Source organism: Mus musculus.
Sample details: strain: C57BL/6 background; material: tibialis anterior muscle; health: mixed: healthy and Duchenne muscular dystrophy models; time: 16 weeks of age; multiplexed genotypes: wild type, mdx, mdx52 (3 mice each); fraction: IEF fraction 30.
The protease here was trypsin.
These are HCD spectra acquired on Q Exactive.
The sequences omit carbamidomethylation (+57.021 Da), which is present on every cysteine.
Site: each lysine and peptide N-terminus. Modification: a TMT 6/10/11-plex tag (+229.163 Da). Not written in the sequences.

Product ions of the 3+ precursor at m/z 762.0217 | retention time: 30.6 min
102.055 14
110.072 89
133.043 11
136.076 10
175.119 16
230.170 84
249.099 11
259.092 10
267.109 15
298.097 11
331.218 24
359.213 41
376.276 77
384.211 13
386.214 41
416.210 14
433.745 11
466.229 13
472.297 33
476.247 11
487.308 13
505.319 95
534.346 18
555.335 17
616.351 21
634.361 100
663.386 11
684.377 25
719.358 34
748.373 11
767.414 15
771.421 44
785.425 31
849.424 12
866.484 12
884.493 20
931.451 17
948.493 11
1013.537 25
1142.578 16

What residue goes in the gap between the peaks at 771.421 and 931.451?
It works out to 160.030, which fits cysteine (C) with carbamidomethylation (residue mass 160.031).

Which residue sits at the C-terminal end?
Lysine, written K.

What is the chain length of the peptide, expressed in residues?
The peptide has 14 residues.

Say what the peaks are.
102.055 [imm(E)] | 110.072 [imm(H)] | 133.043 [imm(C(cam))] | 230.170 [tag ion] | 249.099 [internal HE-H2O] | 259.092 [internal EE] | 267.109 [internal HE] | 298.097 [internal CH] | 331.218 [a1] | 359.213 [b1] | 376.276 [y1] | 386.214 [y4(2+)] | 466.229 [y5(2+)] | 472.297 [b2] | 487.308 [y2-H2O] | 505.319 [y2] | 555.335 [b3-CH4SO] | 616.351 [y3-H2O] | 634.361 [y3] | 684.377 [b4-CH4SO] | 748.373 [b4] | 771.421 [y4] | 785.425 [b5-CH4SO] | 849.424 [b5] | 884.493 [b6-CH4SO] | 931.451 [y5] | 948.493 [b6] | 1013.537 [b7-CH4SO] | 1142.578 [b8-CH4SO]

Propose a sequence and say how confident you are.
ELM[Oxidation]ETVEEM[Oxidation]CHEEK (confidence 0.99)

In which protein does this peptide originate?
Fibronectin type III and SPRY domain-containing protein 2 (Fsd2, Q8BZ52), residues 271 to 284.